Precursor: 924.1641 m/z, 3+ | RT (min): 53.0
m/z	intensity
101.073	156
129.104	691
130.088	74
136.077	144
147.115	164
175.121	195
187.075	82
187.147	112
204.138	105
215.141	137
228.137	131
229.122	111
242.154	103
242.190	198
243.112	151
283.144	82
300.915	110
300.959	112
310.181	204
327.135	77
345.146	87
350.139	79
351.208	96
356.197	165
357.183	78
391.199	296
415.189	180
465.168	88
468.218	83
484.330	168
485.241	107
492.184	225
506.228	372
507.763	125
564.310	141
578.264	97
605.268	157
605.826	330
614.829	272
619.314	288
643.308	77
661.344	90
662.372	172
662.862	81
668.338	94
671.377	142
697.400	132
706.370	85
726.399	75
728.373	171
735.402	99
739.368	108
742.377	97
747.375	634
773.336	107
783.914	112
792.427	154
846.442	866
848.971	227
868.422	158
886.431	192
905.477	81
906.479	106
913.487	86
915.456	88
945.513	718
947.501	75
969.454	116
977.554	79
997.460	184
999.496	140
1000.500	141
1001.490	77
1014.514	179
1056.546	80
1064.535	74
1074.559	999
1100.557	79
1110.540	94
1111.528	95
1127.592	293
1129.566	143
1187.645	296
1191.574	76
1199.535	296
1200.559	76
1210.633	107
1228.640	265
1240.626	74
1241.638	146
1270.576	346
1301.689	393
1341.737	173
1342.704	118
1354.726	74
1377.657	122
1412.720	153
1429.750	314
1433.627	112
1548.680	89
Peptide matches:
#1 KLPGQM(ox)GGTQITIQNLEVVQIDSER (confident, 99%)
Modifications: oxidation on M6
Chemical formula: C117H200N34O41S
Monoisotopic mass: 2769.4331 Da
Precursor error: +13.5 ppm
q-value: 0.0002
Source protein: Large ribosomal subunit protein uL3 (rplC, A0A1D2JVA2)
Location: 159-183
Organism: Brochothrix thermosphacta
Precursor neutral mass: 2769.470 Da
Annotated peaks: y1 +R = 175.12 | y3 +SE = 391.20 | y4 +D = 506.23 | y5 +I = 619.31 | y6 +Q = 747.38 | y7 +V = 846.44 | y8 +V = 945.51 | y9 +E = 1074.56 | y10 +L = 1187.65 | y11 +N = 1301.69 | y12 +Q = 1429.75 | b2 +KL = 242.19 | b10 = 1014.51 | b10^2 = 507.76 | b11 +I = 1127.59 | b11^2 = 564.31 | b12 +T = 1228.64 | b12^2 = 614.83 | b13 +I = 1341.74 | b14^2 +Q = 735.40 | b15^2 +N = 792.43 | b16^2 +L = 848.97 | b17^2 +E = 913.49 | y9-H2O = 1056.55 | y12-NH3 = 1412.72 | y12-H2O^2 = 706.37 | b12-H2O = 1210.63 | b12-H2O^2 = 605.83 | b13-H2O^2 = 662.37 | b13-NH3^2 = 662.86 | b14-H2O^2 = 726.40 | b15-NH3^2 = 783.91 | int. IT-CO = 187.15 | int. IT = 215.14 | int. NL = 228.14 | int. EV = 229.12 | int. QI = 242.15 | int. QN = 243.11 | int. PGQ = 283.14 | int. IQN = 356.20 | int. NLE = 357.18 | int. QNLE = 485.24 | immonium Q = 101.07
Probably co-isolated: ADIDYAWEEADTTYGK [z=2] - y1 = 147.12 | b2 = 187.08 | y2 = 204.14 | b4 = 415.19 | y10 = 1199.54 | y11 = 1270.58 | y13 = 1548.68

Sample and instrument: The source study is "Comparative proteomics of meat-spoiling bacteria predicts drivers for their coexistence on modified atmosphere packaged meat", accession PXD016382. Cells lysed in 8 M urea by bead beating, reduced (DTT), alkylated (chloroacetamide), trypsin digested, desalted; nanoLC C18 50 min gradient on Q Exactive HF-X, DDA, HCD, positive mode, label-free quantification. Recorded for this sample: material: bacterial cells; medium: meat simulation medium; time: exponential growth phase. Digestion protease: trypsin. Instrument = Q Exactive HF-X; fragmentation = HCD.